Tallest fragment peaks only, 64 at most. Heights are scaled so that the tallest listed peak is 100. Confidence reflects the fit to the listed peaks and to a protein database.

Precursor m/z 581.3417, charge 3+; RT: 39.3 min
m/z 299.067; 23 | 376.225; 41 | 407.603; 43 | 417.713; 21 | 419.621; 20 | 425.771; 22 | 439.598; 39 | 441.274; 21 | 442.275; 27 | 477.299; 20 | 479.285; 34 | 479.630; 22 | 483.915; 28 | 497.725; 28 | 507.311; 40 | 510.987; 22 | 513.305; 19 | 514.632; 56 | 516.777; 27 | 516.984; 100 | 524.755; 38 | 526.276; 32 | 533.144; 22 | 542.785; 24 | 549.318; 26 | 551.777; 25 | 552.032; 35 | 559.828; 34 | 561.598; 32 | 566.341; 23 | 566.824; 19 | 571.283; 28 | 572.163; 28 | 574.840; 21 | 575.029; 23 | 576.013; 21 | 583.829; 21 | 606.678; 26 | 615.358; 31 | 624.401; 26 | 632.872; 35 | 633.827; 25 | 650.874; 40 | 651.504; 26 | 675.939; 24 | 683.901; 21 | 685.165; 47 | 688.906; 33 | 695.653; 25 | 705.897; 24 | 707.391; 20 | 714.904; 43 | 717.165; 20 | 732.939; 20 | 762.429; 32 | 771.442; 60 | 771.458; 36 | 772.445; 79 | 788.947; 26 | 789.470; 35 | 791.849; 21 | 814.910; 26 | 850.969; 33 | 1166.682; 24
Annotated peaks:
376.225	y3
650.874	y11²⁺
714.904	y12²⁺
771.442	y13²⁺
514.632	y13³⁺
683.901	b12²⁺
705.897	y12-H2O²⁺
762.429	y13-H2O²⁺
Best match: SILQHKGLVDKFPLF
Certainty: 0.90
Modified residues: none
Theoretical neutral mass: 1740.9927 Da
Precursor error: +6.1 ppm
Source protein: Glycerol-3-phosphate dehydrogenase [NAD(+)], cytoplasmic (Gpd1, P13707)
Protein's organism: Mus musculus
Order not fixed by the main ion series: S1-I2, H5-F12, P13-F15

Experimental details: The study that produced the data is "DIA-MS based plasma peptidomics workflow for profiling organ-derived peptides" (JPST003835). The sample was sourced from Mus musculus. Conditions of this sample: material: liver; extract: endogenous peptide extract. A protease was not used on the sample before the peptides were measured. These spectra were measured on timsTOF HT.